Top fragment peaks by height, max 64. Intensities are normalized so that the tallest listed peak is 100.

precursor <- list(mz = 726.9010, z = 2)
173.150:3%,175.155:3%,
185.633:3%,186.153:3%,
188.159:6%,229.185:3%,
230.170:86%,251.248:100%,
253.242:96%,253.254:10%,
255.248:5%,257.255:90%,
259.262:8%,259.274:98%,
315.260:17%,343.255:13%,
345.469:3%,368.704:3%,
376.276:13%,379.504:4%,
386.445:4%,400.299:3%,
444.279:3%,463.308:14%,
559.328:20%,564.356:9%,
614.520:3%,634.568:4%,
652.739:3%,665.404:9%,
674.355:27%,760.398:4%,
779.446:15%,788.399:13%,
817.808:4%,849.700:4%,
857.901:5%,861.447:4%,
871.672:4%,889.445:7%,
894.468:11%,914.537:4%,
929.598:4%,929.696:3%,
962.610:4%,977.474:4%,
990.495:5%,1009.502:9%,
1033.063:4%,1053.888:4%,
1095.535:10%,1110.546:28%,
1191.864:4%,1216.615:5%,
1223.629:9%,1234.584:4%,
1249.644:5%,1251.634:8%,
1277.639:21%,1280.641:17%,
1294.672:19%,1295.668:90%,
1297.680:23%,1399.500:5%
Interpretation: (+229.16)-LTDDNTTSK(+229.16)
Conf.: 99%
Mods: a TMT 6/10/11-plex tag on the N-terminus and a TMT 6/10/11-plex tag on K9 | Calculated monoisotopic mass: 1451.7873 Da | Precursor error: +0.1 ppm | Explained intensity: 29% | Bond coverage: 8 of 8 | Organism: Mytilus galloprovincialis | Observed mass: 1451.787 Da | Order not fixed by the main ion series: none
Annotation: 230.170 [whole tag]; 315.260 [a1]; 343.255 [b1]; 376.276 [y1]; 463.308 [y2]; 559.328 [b3]; 564.356 [y3]; 665.404 [y4]; 674.355 [b4]; 779.446 [y5]; 788.399 [b5]; 861.447 [a6]; 889.445 [b6]; 894.468 [y6]; 990.495 [b7]; 1009.502 [y7]; 1110.546 [y8]

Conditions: Origin (species): Mytilus galloprovincialis. Conditions of this sample: run type: fraction series; material: gills; mixed conditions: control, solvent control (acetone) and TDCPP 10 µg/L at 7 and 28 days; extract: high pH reversed-phase peptide fraction; fraction: fraction 3. Cleaved with trypsin. Instrument used: LTQ Orbitrap Elite.